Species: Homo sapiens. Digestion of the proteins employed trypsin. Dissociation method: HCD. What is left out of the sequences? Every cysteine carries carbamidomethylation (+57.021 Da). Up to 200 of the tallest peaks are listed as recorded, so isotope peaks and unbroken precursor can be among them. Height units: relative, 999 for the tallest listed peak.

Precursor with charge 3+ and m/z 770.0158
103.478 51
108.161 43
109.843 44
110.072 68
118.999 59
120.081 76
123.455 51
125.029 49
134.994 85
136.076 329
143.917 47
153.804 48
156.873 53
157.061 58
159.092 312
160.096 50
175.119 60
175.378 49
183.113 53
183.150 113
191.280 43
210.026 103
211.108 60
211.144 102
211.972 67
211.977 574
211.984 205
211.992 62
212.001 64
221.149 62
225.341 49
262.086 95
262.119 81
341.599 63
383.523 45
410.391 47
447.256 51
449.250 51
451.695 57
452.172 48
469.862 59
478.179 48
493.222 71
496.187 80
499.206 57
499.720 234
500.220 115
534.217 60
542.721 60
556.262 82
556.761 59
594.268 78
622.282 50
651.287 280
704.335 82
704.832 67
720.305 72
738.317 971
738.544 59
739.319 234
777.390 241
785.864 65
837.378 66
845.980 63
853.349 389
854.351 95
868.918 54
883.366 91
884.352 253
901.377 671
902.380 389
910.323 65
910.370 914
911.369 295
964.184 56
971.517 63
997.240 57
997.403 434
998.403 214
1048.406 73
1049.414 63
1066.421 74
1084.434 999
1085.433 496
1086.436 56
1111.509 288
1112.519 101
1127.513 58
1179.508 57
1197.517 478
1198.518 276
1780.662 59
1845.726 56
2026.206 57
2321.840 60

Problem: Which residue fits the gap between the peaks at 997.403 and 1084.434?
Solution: The residue matching the gap of 87.031 is serine (S), residue mass 87.032.

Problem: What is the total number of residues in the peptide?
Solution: Length: 21 residues.

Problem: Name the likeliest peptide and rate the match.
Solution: M(+15.99)NSFLEYPILSSGDSGTCSAR
Chance of being right: 99%

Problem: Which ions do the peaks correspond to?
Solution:
- 1084.434: y11
- 738.317: b6
- 910.370: y9
- 901.377: b7
- 1085.433: y11 iso1
- 1197.517: y12
- 997.403: y10
- 853.349: y8
- 902.380: b7 iso1
- 136.076: immonium Y
- 911.369: y9 iso1
- 1111.509: b9
- 651.287: y6
- 1198.518: y12 iso1
- 884.352: b7-NH3
- 739.319: b6 iso1
- 998.403: y10 iso1
- 183.150: internal PI-CO
- 211.144: internal PI
- 1112.519: b9 iso1
- 262.086: b2
- 854.351: y8 iso1
- 883.366: b7-H2O
- 704.335: y14^2+
- 496.187: b4
- 594.268: y5
- 120.081: immonium F
- 1066.421: y11-H2O
- 720.305: b6-H2O
- 493.222: y4
- 704.832: y14^2+ iso1
- 837.378: b7-CH4SO
- 785.864: y15^2+
- 175.119: y1
- 542.721: y11^2+
- 499.206: y10^2+
- 1179.508: y12-H2O
- 1086.436: y11 iso2
- 478.179: b4-H2O

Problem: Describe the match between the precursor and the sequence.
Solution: The error is +4.7 ppm, given a calculated m/z of 770.0122.